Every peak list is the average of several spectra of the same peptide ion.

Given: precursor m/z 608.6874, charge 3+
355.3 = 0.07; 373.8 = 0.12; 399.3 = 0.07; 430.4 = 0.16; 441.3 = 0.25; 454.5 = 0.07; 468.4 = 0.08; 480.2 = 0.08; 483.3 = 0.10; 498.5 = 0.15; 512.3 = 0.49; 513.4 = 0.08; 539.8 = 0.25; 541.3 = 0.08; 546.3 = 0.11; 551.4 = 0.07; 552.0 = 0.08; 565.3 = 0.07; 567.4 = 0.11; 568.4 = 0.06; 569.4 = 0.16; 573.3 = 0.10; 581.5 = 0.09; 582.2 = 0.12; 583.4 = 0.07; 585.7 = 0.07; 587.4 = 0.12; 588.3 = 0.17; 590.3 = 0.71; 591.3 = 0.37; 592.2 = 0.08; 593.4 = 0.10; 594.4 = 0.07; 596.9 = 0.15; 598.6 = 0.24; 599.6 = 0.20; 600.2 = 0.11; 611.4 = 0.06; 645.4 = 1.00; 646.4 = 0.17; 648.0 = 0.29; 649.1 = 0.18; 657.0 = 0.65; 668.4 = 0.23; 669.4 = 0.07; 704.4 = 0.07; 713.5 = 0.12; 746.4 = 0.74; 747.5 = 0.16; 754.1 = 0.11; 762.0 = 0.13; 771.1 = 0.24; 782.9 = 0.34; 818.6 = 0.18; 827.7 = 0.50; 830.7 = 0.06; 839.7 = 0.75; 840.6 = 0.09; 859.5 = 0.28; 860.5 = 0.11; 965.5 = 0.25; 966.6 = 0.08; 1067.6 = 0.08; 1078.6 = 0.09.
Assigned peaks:
645.4,y6
839.7,b17 2+
746.4,y7
590.3,b12 2+
657.0,y13 2+
827.7,y16 2+
512.3,b5
782.9,b16 2+
648.0,y13-H2O 2+
859.5,y8
539.8,b11 2+
965.5,b10
771.1,y15 2+
818.6,y16-H2O 2+
588.3,y5
646.4,y6 13C
430.4,y8 2+
747.5,y7 13C
713.5,y14 2+
373.8,y7 2+
860.5,y8 13C
483.3,b10 2+
593.4,b6-H2O
581.5,b12-H2O 2+
1078.6,b11
513.4,b5 13C
966.6,b10 13C
704.4,y14-H2O 2+
399.3,b4
611.4,b6
830.7,b17-H2O 2+
Interpretation: GILDIVPTGVITGDNVLK (secure, 99%)
Modified residues: none | Elemental formula: C82H142N20O26 | Protein: Fructose-bisphosphate aldolase (fba1, P36580) | Stretches of unproven order: G1-I2, P7-V10, D14-V16

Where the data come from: Species of origin: Schizosaccharomyces pombe. The data were collected using CID fragmentation. Fragments were measured at unit resolution, so match them within 0.5 m/z.